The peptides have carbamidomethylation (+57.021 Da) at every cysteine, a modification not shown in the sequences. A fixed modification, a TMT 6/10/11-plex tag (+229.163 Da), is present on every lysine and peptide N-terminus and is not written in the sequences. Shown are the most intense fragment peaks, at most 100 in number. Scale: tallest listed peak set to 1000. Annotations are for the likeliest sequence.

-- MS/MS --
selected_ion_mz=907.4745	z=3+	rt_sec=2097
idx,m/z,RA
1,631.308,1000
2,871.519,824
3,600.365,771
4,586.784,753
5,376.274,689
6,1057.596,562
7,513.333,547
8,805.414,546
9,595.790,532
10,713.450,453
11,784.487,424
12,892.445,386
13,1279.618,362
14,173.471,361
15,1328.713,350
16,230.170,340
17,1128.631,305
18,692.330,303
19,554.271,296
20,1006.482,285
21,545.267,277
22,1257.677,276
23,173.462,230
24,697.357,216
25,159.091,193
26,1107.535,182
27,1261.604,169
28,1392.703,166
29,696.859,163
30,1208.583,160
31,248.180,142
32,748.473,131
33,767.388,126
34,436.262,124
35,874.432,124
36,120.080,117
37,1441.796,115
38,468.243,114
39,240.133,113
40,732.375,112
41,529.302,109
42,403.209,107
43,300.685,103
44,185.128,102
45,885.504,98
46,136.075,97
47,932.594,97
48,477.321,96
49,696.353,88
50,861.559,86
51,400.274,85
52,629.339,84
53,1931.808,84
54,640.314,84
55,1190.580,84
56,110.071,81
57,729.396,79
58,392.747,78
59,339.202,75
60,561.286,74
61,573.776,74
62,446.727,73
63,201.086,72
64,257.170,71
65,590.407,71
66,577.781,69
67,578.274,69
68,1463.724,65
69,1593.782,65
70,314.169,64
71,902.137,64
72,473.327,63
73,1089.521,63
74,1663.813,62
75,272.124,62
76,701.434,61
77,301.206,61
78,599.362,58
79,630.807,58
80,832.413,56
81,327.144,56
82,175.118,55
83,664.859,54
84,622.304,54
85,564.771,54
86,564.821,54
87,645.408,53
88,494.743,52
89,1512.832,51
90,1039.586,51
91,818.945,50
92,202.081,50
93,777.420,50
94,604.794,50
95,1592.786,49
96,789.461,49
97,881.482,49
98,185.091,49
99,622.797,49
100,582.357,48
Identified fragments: no ion series assigned
Proposed sequence: no confident match

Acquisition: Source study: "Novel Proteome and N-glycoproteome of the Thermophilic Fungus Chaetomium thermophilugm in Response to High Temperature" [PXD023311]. In terms of species, the sample is from Thermochaetoides thermophila. Mycelium ground in liquid nitrogen, phenol extraction, trypsin digestion, TMT-10plex labelling, high-pH reversed-phase fractionation; HILIC glycopeptide enrichment with PNGase F deglycosylation; nanoLC-MS/MS data-dependent acquisition on Orbitrap. Recorded for this sample: strain: CGMCC 3.17990; material: mycelium; medium: CCM medium; time: 3 days growth; temperature: 30, 50 and 55 °C mixed in one TMT set; fraction: 3. Proteins were subjected to digestion with trypsin. Acquisition: HCD on Q Exactive Plus.